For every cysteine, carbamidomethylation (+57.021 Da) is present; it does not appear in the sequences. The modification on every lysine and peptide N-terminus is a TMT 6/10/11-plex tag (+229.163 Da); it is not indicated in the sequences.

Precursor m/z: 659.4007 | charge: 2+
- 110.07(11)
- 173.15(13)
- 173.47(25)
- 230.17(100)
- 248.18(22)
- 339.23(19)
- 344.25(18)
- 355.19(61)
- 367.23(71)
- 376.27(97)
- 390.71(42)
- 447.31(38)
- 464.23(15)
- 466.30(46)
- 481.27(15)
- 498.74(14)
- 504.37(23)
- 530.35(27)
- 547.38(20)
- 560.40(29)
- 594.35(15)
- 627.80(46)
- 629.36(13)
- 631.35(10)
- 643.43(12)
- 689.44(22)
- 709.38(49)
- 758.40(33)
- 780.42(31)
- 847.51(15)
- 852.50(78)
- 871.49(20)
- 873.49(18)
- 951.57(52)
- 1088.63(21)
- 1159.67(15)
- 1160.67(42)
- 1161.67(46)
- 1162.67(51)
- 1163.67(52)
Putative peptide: HVYEIAK
Match probability: 0.99
Runners-up: none close
Molecular formula: C56[13C]8H102N12[15N]2O15
Calculated monoisotopic mass: 1316.7858 Da
From protein: Large ribosomal subunit protein uL11m (CTHT_0031410, G0S4L3)
Neutral mass: 1316.787 Da
Order not fixed by the main ion series: none
Peak assignments:
- 230.17: cleaved tag
- 376.27: y1
- 852.50: y5
- 367.23: b1
- 951.57: y6
- 466.30: b2
- 447.31: y2
- 758.40: b4
- 560.40: y3
- 689.44: y4
- 871.49: b5
- 339.23: a1
- 629.36: b3
- 110.07: Imm-H

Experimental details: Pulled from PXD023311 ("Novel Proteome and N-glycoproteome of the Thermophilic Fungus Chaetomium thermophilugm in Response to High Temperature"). This sample is of Thermochaetoides thermophila origin. Experimental condition: strain: CGMCC 3.17990; material: mycelium; medium: CCM medium; time: 3 days growth; temperature: 30, 50 and 55 °C mixed in one TMT set; fraction: 6. Proteins were cut into peptides with trypsin. Run on Q Exactive Plus, fragmented with HCD.